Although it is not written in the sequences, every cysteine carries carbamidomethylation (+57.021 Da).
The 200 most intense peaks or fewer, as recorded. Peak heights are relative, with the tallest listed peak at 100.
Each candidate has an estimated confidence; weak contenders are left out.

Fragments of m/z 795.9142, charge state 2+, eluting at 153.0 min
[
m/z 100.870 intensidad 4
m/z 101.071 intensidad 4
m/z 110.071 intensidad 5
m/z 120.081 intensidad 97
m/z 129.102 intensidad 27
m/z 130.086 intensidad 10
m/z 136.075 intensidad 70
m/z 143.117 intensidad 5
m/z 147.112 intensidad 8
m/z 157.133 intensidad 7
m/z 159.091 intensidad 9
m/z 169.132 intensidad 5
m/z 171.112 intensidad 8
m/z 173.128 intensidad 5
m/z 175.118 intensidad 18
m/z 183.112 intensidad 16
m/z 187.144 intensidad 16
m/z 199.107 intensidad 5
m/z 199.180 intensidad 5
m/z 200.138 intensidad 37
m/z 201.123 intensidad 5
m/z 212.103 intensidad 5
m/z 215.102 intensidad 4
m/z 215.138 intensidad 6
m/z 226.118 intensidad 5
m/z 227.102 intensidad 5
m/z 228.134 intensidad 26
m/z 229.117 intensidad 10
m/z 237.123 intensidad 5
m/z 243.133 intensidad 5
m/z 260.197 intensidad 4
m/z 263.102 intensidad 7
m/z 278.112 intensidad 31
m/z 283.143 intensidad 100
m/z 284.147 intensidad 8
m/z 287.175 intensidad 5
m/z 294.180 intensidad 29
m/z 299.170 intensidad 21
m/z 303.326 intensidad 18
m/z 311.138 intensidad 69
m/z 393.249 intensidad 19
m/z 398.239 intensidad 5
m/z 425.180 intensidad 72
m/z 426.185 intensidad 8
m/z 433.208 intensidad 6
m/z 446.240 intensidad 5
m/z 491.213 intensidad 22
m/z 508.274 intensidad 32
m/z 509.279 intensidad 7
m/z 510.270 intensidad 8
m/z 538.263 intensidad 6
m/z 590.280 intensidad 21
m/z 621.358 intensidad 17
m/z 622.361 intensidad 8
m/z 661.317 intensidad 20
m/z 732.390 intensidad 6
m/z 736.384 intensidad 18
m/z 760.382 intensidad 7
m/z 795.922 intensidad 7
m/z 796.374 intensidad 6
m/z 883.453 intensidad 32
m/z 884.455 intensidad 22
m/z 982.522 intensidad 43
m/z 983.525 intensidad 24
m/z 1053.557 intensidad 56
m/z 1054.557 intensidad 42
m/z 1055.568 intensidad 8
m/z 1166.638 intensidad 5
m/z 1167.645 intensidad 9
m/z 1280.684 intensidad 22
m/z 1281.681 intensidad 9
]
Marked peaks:
147.112	y_1+ +K
294.180	y_2+ +F
393.249	y_3+ +V
508.274	y_4+ +D
621.358	y_5+ +I
736.384	y_6+ +D
883.453	y_7+ +F
1166.638	y_10+ +VAI
1280.684	y_11+ +N
311.138	b_2+ +FY
425.180	b_3+ +N
129.102	y_1-H2O+
130.086	y_1-NH3+
283.143	a_2+
143.117	int(VA-CO)
171.112	int(VA)
201.123	int(DI-CO)
215.102	int(DV)
229.117	int(DI)
263.102	int(FD)
278.112	int(YN)
398.239	int(NVAI)
491.213	int(FDID)
120.081	imm(F)
136.075	imm(Y)
284.147	a_2+ isotope
426.185	b_3+ isotope
509.279	y_4+ isotope
622.361	y_5+ isotope
884.455	y_7+ isotope
1281.681	y_11+ isotope
Top hit: FYNVAIFDIDVFK
ID confidence: 99%
Precursor error: +0.5 ppm | Bond coverage: 9 of 12 | Order not shown by the fragments: F1-Y2, V4-I6

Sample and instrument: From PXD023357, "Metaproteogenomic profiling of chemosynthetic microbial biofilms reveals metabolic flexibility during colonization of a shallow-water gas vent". Experimental condition: organism: microbial mat metagenome (Epsilon- and Gammaproteobacteria); material: filamentous microbial biofilm; setting: shallow-water marine gas vent, about 3 m depth; extract: total protein, Laemmli buffer and urea, in-gel trypsin digest; method: label-free nanoLC-MS/MS, C18, Q Exactive HF, data-dependent acquisition. Proteins were cut into peptides with trypsin.